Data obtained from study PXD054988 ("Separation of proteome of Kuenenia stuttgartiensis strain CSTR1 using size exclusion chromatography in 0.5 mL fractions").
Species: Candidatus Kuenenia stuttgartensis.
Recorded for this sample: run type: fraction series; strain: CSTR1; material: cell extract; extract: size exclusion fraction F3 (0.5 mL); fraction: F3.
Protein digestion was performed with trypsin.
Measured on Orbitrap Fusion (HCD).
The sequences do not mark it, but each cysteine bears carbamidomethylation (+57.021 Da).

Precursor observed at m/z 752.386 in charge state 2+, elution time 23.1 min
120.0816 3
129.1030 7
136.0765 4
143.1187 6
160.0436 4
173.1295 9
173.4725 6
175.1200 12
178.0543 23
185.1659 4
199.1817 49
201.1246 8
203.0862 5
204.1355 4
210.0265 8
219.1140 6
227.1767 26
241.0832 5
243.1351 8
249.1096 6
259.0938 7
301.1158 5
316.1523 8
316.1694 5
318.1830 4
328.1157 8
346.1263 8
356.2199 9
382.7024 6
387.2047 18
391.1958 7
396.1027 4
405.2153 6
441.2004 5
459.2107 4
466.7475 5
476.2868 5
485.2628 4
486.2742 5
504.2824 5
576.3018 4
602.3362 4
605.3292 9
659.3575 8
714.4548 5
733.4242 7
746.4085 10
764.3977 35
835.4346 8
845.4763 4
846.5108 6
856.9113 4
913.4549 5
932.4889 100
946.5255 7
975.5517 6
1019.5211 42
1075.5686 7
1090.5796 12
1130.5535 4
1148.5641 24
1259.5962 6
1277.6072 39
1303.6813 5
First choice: LIEESPAPYITDR
Posterior probability: 0.99
Close rivals: -
Chemical formula: C67H106N16O23 | Calculated monoisotopic mass: 1502.7617 Da | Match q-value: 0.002 | Protein: Biotin carboxylase (accC, Q1Q0S1) | Species: Kuenenia stuttgartiensis
Annotated peaks: 175.1200 y(1), 391.1958 y(3), 504.2824 y(4), 764.3977 y(6), 382.7024 y(6)(2+), 835.4346 y(7), 932.4889 y(8), 466.7475 y(8)(2+), 1019.5211 y(9), 1148.5641 y(10), 1277.6072 y(11), 227.1767 b(2), 356.2199 b(3), 485.2628 b(4), 486.2742 y(4)-H2O, 1130.5535 y(10)-H2O, 1259.5962 y(11)-H2O, 199.1817 a(2), 241.0832 internal EE-H2O, 243.1351 internal IE, 259.0938 internal EE, 328.1157 internal EES-H2O, 346.1263 internal EES, 459.2107 internal IEES, 136.0765 immonium Y